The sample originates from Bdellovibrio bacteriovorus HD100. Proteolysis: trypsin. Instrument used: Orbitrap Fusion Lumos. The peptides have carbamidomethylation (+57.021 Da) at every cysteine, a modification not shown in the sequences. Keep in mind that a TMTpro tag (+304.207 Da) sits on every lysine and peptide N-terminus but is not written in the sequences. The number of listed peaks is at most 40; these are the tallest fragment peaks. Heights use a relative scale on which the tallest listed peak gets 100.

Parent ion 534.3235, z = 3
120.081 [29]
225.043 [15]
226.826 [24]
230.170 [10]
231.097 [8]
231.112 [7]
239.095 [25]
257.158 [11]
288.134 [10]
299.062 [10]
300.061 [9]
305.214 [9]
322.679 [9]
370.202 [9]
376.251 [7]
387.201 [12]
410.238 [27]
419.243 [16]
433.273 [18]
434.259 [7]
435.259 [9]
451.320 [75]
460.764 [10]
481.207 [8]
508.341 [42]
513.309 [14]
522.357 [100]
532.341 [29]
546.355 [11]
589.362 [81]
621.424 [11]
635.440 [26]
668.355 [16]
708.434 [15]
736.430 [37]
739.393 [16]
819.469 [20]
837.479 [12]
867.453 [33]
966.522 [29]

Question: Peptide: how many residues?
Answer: Peptide length = 10 residues.

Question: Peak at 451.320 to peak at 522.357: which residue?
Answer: The gap comes to 71.037. The residue that fits is alanine (A), residue mass 71.037.

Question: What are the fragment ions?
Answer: 451.320: y1 +K | 522.357: y2 +A | 635.440: y3 +I | 433.273: y5++ +TE | 532.341: b3 +GGL | 589.362: b4 +G | 736.430: b5 +F | 837.479: b6 +T | 966.522: b7 +E | 819.469: b6-H2O | 708.434: a5 | 231.097: int. TE | 120.081: imm. F | 305.214: intact tag

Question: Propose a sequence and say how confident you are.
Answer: {"GGLGFTEIAK": "confident"}

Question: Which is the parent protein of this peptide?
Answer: Putative hydrolase (Bd0963, Q6MP97), residues 261 to 270.

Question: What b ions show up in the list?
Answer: b3, b4, b5, b6 and b7.